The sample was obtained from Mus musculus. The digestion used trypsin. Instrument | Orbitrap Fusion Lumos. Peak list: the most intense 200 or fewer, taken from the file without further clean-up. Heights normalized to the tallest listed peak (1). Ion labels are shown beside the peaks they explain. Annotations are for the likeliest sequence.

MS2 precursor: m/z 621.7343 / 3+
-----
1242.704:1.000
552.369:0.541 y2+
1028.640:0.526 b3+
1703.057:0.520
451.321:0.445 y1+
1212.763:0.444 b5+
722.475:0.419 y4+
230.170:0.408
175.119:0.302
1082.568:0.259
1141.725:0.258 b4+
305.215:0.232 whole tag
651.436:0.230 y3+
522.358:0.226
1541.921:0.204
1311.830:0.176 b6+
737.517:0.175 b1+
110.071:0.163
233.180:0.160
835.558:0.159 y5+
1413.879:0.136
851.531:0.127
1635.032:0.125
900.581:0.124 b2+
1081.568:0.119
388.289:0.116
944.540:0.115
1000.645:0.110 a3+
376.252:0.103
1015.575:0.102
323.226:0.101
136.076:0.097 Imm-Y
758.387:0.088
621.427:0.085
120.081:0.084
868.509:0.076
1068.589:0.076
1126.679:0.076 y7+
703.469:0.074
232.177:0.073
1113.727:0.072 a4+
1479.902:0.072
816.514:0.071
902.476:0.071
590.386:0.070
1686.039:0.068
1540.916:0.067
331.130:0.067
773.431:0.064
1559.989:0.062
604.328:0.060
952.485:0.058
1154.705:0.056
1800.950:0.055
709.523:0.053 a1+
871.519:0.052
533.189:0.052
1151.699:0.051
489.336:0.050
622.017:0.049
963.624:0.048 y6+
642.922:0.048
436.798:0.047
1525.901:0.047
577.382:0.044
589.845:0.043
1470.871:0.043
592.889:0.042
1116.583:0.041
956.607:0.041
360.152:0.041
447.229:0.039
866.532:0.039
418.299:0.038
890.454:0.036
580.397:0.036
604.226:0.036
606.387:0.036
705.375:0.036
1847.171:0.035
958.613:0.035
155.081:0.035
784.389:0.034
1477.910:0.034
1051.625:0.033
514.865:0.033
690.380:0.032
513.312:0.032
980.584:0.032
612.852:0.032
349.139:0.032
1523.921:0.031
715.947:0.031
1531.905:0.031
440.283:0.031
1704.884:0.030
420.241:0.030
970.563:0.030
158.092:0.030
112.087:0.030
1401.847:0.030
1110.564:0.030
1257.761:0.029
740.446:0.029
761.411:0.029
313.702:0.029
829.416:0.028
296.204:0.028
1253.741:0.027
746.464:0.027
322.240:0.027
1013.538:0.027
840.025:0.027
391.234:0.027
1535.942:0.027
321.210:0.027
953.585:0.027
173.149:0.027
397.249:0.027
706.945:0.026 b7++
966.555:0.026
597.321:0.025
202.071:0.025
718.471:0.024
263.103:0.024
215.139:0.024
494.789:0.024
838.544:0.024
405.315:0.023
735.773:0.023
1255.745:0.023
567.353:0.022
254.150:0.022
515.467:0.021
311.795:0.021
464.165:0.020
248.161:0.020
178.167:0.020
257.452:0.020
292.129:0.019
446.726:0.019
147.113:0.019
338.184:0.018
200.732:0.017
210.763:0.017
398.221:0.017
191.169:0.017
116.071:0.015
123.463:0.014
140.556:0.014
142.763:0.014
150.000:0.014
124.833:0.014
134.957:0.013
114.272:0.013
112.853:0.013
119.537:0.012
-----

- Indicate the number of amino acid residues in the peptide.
  The peptide is 8 residues long.

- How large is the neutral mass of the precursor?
  (m/z − 1.00728) × 3 = 1862.181 Da.

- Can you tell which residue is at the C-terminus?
  K (lysine).

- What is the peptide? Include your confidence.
  [TMTpro]-K[TMTpro]YQIAVTK[TMTpro]
Est. probability: 0.95

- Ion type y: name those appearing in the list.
  y1, y2, y3, y4, y5, y6 and y7.

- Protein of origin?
  Structural maintenance of chromosomes protein 1A (Smc1a, Q9CU62), residues 529 to 536; it is shared, with other genes numbering 1.

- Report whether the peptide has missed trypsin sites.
  Cleavage was missed after K1, for a total of 1.

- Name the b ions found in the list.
  b1, b2, b3, b4, b5, b6 and b7.